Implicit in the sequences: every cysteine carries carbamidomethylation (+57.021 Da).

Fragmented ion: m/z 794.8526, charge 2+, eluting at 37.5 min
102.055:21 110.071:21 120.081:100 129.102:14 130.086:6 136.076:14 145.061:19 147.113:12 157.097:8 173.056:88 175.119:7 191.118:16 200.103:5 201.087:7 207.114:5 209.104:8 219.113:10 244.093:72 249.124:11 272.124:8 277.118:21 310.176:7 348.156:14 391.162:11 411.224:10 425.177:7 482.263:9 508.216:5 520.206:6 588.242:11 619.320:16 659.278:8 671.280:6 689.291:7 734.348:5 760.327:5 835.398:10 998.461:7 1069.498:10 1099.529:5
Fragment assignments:
y1 +K	147.113
y2 +Y	310.176
y3 +T	411.224
y4 +A	482.263
y5 +H	619.320
y6 +D	734.348
y7 +T	835.398
y8 +Y	998.461
y9 +A	1069.498
b1 +(carb)-E	173.056
b2 +A	244.093
b3 +F	391.162
b4 +E	520.206
y1-H2O	129.102
y1-NH3	130.086
a1	145.061
int(AF-CO)	191.118
int(EA)	201.087
int(HA)	209.104
int(AF)	219.113
int(FE-CO)	249.124
int(FE)	277.118
int(AFE)	348.156
int(TDHA)	425.177
imm. E	102.055
imm. H	110.071
imm. F	120.081
imm. Y	136.076
Candidate peptides:
* (carb)-EAFEAYTDHATYK (prob. 99%)
PTMs: carbamylation on the N-terminus | Chemical formula: C71H97N17O25 | Error: +4.1 ppm | Explained intensity: 87% | Cleavages seen: 12 of 12 | Protein: Plexin-B2 (PLXNB2, O15031) | Residues: 195-207 | Precursor neutral mass: 1587.691 Da

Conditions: The sample was taken from Homo sapiens. The sample: clinical group: histologically normal; time: adult; material: monocytes; extract: basic reversed-phase peptide fractionation; method: basic reversed-phase fractionation, LTQ Orbitrap Velos; fraction: 22. Enzyme used for proteolysis: trypsin. Fragmentation technique: HCD.